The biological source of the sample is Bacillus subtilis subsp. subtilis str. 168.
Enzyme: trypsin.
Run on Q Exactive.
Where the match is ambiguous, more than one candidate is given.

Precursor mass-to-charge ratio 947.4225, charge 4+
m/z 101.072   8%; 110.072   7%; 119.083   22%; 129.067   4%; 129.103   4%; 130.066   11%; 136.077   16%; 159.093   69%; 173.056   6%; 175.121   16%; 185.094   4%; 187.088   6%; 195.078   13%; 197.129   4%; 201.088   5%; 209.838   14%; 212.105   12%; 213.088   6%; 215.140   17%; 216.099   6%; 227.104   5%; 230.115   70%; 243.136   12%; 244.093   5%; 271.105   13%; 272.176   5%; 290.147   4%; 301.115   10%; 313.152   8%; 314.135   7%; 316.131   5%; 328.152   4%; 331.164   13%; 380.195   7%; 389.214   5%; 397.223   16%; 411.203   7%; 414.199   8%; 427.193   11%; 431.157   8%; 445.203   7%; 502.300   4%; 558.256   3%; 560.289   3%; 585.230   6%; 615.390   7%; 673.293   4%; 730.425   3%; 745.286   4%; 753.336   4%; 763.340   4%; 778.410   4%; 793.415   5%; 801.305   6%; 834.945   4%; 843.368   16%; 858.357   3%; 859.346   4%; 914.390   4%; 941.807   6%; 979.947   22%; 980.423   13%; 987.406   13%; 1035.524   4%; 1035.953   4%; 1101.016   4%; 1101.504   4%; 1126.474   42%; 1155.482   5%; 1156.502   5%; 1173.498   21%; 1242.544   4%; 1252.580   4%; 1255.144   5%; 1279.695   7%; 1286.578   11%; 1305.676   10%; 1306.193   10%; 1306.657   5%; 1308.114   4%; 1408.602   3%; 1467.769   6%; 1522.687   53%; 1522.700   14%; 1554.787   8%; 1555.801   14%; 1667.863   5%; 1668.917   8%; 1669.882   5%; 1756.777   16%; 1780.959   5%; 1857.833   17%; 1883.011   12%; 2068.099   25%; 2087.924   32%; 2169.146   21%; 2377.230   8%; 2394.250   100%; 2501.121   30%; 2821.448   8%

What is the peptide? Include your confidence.
1. EIWEDGEQWIGDQLETTAYPNGKPDLSEGEQHD 0.99

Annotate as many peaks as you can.
immonium Q at 101.072 | immonium H at 110.072 | immonium Y at 136.077 | immonium W at 159.093 | internal DG at 173.056 | internal PD-CO at 185.094 | internal PN at 212.105 | internal PD at 213.088 | a2 at 215.140 | internal DQ-CO at 216.099 | b2 at 243.136 | internal DQ at 244.093 | y2 at 271.105 | internal GDQ at 301.115 | internal WE at 316.131 | internal PNGK at 397.223 | b3-H2O at 411.203 | internal IGDQ at 414.199 | internal WED at 431.157 | b4 at 558.256 | y5 at 585.230 | b5 at 673.293 | y14-NH3++ at 753.336 | y7 at 801.305 | y15++ at 843.368 | b7 at 859.346 | y8 at 914.390 | y18++ at 979.947 | b8 at 987.406 | y19-NH3++ at 1035.953 | y20++ at 1101.016 | y10 at 1126.474 | b9-H2O at 1155.482 | b9 at 1173.498 | y23-NH3++ at 1242.544 | b10 at 1286.578 | y13-NH3 at 1408.602 | y14 at 1522.687 | y16 at 1756.777 | y17 at 1857.833 | y19 at 2087.924 | y23 at 2501.121

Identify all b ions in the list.
b2, b4, b5, b7, b8, b9 and b10.

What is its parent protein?
Molybdopterin synthase catalytic subunit (moaE, O31705), residues 125 to 157.

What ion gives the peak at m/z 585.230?
m/z 585.230 is identified as y5, representing the last 5 residues (GEQHD), charge 1+.

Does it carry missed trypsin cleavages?
None present.